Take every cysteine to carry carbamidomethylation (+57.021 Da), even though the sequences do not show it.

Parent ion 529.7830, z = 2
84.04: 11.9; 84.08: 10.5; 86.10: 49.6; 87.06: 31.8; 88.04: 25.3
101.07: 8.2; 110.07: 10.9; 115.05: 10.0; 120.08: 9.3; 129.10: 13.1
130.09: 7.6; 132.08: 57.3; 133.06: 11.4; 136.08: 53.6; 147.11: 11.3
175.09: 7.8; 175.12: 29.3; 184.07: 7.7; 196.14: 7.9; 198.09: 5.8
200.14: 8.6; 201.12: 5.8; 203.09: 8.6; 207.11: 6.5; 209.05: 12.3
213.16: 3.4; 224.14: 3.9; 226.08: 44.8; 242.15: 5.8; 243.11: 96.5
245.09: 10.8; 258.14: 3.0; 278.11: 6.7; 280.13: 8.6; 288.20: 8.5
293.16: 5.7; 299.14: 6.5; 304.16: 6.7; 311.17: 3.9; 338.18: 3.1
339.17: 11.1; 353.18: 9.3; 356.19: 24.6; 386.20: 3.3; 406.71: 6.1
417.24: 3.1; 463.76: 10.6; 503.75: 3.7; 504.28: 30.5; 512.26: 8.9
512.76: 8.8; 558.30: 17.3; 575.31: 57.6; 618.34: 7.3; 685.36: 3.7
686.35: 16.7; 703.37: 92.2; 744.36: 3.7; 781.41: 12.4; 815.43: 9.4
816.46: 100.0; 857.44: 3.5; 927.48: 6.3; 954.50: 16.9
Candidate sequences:
1. NQLQIGTER - more likely than not, 75%
Observed mass: 1057.551 Da
Ion assignments: 84.04 -> Imm-E-H2O | 86.10 -> Imm-L/I | 87.06 -> a1 | 101.07 -> Imm-Q | 175.12 -> y1 | 226.08 -> b2-NH3 | 242.15 -> internal-QL | 243.11 -> b2 | 304.16 -> y2 | 338.18 -> b3-H2O | 339.17 -> b3-NH3 | 356.19 -> b3 | 463.76 -> y8-H2O 2+ | 575.31 -> y5 | 685.36 -> y6-H2O | 686.35 -> y6-NH3 | 703.37 -> y6 | 816.46 -> y7 | 927.48 -> y8-NH3

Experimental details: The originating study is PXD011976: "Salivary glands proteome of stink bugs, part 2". Organism of origin: Nezara viridula. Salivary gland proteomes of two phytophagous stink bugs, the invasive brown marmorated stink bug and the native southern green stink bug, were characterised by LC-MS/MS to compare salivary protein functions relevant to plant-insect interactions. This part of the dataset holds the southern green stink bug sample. The sample: material: salivary glands; sex and stage: mature female; extract: soluble protein extract, trypsin digest. Digestion: trypsin. Measured on Q Exactive Plus.